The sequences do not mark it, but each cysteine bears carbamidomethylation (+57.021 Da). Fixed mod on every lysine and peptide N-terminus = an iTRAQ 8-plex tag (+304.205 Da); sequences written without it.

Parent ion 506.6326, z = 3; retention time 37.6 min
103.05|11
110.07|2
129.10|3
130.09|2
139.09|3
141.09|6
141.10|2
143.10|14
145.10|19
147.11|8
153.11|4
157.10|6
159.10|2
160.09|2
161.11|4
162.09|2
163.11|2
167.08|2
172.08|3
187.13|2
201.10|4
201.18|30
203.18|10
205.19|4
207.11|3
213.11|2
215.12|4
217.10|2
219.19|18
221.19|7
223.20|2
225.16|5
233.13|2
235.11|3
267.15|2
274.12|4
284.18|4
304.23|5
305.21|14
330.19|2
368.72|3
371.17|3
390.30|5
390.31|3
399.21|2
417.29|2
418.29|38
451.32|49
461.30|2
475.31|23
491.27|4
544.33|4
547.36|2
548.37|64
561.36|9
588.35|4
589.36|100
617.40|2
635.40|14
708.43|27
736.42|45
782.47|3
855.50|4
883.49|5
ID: LGNFFSPK [very high]
Mods: only the fixed ones
Cleavages seen: 7 of 7
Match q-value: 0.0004
Neutral mass: 1516.876 Da
Residues the ladder does not order: none
Marked peaks:
451.32: y(1)
548.37: y(2)
635.40: y(3)
782.47: y(4)
418.29: b(1)
475.31: b(2)
589.36: b(3)
736.42: b(4)
883.49: b(5)
390.30: a(1)
561.36: a(3)
708.43: a(4)
855.50: a(5)
207.11: int FS-CO
217.10: int FS-H2O
235.11: int FS
305.21: cleaved tag

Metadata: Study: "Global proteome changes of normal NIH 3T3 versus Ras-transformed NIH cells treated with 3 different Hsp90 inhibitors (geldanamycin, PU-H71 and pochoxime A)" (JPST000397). The sample under study is from Mus musculus. Recorded for this sample: material: cultured fibroblast cells; time: 24 h treatment; medium: DMEM with 10% fetal bovine serum; mixed in run: normal NIH-3T3 and Ras-transformed NIH-3T3 cells treated with vehicle (DMSO), geldanamycin, PU-H71 or pochoxime A. The peptides come from proteins digested with trypsin. For these measurements the instrument was TripleTOF 5600.